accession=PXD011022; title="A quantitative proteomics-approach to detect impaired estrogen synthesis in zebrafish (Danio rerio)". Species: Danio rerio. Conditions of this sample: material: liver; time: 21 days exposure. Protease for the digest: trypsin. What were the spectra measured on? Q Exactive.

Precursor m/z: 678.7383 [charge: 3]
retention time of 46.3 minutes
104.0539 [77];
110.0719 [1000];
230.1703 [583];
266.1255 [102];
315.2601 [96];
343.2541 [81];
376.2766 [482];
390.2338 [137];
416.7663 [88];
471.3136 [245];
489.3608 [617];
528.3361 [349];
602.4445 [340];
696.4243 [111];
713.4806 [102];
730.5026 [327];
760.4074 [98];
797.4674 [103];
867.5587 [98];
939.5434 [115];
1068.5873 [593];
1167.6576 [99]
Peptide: (+229.16)-LQGPATAAEVHQILK(+229.16)
Posterior probability: 0.99
Modified residues: a TMT 6/10/11-plex tag on the N-terminus and a TMT 6/10/11-plex tag on K15 | Monoisotopic mass: 2033.2039 Da | Error: -5.3 ppm | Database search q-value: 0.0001 | Source protein: Glycerol-3-phosphate dehydrogenase [NAD(+)] (gpd1b, Q7T1E0) | Protein positions: 298-312 | Order taken from the database: P4-A5
Fragment annotation: 110.0719 -> Imm-H, 230.1703 -> intact tag, 266.1255 -> HQ internal, 315.2601 -> a1, 343.2541 -> b1, 376.2766 -> y1, 471.3136 -> b2, 489.3608 -> y2, 528.3361 -> b3, 602.4445 -> y3, 696.4243 -> b5, 713.4806 -> y4-NH3, 730.5026 -> y4, 797.4674 -> b6, 867.5587 -> y5, 939.5434 -> b8, 1068.5873 -> b9, 1167.6576 -> b10